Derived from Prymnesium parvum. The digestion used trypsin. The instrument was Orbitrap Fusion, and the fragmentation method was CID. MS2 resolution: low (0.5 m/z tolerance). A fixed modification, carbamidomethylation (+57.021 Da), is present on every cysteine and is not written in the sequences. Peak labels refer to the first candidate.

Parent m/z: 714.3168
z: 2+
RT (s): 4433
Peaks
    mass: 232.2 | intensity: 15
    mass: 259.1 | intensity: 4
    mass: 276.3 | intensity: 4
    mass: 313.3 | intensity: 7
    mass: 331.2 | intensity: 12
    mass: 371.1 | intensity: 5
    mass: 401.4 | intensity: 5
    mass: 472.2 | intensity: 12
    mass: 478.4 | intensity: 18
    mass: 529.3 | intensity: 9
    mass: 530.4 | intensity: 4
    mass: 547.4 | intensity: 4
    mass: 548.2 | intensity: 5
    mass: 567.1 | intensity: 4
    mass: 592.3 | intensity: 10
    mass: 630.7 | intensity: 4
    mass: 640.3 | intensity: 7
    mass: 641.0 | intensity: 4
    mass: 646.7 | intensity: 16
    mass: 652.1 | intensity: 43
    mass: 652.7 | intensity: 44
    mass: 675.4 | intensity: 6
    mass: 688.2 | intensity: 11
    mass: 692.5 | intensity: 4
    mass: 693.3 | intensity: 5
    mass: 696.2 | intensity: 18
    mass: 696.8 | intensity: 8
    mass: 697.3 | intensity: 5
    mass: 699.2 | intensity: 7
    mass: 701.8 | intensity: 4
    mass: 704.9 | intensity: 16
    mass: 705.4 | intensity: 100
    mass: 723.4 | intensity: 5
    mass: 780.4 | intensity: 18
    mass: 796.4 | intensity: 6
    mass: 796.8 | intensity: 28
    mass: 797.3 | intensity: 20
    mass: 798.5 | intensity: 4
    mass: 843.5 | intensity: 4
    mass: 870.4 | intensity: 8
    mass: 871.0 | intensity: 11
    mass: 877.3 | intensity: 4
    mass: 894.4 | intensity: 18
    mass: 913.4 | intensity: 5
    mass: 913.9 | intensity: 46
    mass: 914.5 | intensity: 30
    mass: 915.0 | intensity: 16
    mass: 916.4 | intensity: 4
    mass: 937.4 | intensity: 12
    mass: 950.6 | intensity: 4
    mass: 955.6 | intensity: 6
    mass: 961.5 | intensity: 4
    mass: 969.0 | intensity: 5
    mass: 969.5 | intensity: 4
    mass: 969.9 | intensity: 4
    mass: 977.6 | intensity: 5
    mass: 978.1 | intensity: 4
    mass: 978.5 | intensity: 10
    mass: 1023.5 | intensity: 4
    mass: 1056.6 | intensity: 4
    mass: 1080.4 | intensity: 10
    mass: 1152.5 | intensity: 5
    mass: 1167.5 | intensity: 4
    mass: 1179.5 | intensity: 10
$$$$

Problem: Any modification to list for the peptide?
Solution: No, none to report.

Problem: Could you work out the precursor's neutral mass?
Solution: M = (m/z − 1.00728) × 2 = 1426.619 Da.

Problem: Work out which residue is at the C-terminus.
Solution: Arginine (R)

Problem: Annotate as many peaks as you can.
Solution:
232.2: y2 +GR
331.2: y3 +V
478.4: y4 +F
592.3: y5 +N
723.4: y6 +M
780.4: y7 +G
894.4: y8 +N
1023.5: y9 +E
1152.5: y10 +E
276.3: b2 +QF
313.3: y3-18
259.1: b2-17
1080.4: b9-17
1179.5: b10-17
705.4: parent-18^2

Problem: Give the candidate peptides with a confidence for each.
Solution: QFEENGMNFVGR - 0.99